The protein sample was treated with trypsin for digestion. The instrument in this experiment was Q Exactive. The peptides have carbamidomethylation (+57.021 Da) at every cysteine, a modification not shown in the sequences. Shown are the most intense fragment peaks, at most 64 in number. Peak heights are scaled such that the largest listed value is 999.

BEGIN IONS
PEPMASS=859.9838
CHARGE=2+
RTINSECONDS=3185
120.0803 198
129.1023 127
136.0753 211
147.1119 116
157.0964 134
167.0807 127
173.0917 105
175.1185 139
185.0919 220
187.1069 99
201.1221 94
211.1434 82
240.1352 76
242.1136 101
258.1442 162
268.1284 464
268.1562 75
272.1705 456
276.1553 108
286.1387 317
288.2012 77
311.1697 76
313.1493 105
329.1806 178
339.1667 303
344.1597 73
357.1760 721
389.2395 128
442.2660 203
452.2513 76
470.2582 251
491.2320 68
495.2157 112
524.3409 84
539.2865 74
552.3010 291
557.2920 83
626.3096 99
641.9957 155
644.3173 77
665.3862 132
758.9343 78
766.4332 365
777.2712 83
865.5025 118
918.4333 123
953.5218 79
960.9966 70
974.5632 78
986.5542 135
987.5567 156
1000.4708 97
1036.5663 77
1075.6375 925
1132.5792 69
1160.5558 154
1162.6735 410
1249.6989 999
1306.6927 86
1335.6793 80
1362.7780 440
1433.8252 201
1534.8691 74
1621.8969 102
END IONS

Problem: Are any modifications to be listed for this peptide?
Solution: No modification to report.

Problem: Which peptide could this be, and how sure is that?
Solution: PSTALSSPLVTLYLEK
Match confidence: 0.99
Other candidates: none in contention

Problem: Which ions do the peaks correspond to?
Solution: 129.10: y1-18 | 136.08: Imm-Y | 147.11: y1 | 157.10: a2 | 167.08: b2-18 | 173.09: int TA | 185.09: b2 | 201.12: int LS | 211.14: int PL | 258.14: a3 | 268.13: b3-18 | 276.16: y2 | 286.14: b3 | 329.18: a4 | 339.17: b4-18 | 357.18: b4 | 389.24: y3 | 442.27: a5 | 452.25: b5-18 | 470.26: b5 | 524.34: int PLVTL | 539.29: b6-18 | 552.30: y4 | 557.29: b6 | 626.31: b7-18 | 644.32: b7 | 665.39: y5 | 758.93: y14-18(2+) | 766.43: y6 | 865.50: y7 | 953.52: b10 | 1036.57: b11-18 | 1075.64: y9 | 1162.67: y10 | 1249.70: y11 | 1362.78: y12 | 1433.83: y13 | 1534.87: y14 | 1621.90: y15

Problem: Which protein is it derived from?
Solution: Leucine-rich PPR motif-containing protein, mitochondrial (LRPPRC, A0A8C0NJH3), residues 833 to 848.